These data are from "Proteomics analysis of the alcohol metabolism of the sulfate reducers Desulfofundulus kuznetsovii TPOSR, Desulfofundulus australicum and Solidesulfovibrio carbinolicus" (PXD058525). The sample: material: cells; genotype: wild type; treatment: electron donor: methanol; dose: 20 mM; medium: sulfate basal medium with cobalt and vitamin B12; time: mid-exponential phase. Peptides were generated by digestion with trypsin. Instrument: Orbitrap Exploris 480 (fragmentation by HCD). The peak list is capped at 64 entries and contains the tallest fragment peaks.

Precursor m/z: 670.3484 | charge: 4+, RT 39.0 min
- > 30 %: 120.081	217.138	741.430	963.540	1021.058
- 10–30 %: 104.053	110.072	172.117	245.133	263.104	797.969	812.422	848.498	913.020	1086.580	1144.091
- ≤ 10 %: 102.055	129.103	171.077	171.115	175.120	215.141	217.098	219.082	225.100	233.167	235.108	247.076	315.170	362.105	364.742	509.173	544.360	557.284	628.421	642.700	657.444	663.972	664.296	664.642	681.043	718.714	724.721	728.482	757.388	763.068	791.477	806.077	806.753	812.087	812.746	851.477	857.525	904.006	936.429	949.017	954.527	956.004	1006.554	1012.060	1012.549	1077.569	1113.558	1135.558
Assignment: MIFDMDTETLPREELEALQLKR (99%)
Elemental formula: C116H192N30O38S2 | Matched intensity: 83% | Cleavages seen: 14 of 21 | Observed mass: 2677.364 Da | Residues whose order the peaks leave open: M1-I2, P11-L15, Q19-K21
Fragment annotation:
a2: 217.138
y17(2+): 1021.058
y16(2+): 963.540
imm(F): 120.081
y12(2+): 741.430
y18(2+): 1086.580
y14(2+): 848.498
imm(M): 104.053
b2: 245.133
y15(2+): 913.020
int. FD: 263.104
y19(2+): 1144.091
y20(3+)+i: 812.422
y13(2+): 797.969
int. FD-28: 235.108
int. DM-28: 219.082
y4: 544.360
y1: 175.120
y18(3+): 724.721
y19(3+): 763.068
y17-18(2+): 1012.060
int. FDMD: 509.173
y6: 728.482
y7: 857.525
y20(3+): 812.087
int. DM: 247.076
y17-17(2+): 1012.549
y17(3+): 681.043
int. DMD: 362.105
y16(3+): 642.700
y15-18(2+): 904.006
y18-18(2+): 1077.569
int. TL: 215.141
y5: 657.444
y6(2+): 364.742
y16-18(2+): 954.527
imm(E): 102.055